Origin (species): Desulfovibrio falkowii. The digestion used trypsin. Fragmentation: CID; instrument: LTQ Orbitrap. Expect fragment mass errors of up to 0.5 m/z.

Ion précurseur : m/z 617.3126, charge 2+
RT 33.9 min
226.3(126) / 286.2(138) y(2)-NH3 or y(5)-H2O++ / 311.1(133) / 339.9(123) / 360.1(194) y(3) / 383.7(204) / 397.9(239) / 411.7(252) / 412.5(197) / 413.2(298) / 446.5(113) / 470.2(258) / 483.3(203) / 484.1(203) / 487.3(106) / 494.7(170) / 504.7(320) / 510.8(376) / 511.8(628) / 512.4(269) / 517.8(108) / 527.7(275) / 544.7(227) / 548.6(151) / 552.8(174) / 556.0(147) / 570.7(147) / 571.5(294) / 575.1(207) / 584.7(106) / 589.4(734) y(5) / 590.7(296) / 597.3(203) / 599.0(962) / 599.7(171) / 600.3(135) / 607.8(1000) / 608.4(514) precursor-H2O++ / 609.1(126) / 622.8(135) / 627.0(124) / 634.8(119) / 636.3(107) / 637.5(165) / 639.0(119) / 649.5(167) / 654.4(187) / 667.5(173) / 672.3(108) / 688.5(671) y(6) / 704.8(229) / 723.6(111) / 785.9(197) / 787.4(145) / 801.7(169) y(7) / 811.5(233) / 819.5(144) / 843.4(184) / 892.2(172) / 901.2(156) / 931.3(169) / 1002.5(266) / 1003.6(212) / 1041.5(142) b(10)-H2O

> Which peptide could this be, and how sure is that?
VMTTIVNDGQR (firm)

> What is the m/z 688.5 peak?
That peak, m/z 688.5, is y(6): the last 6 residues (VNDGQR), charge 1+.

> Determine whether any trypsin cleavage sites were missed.
None were missed.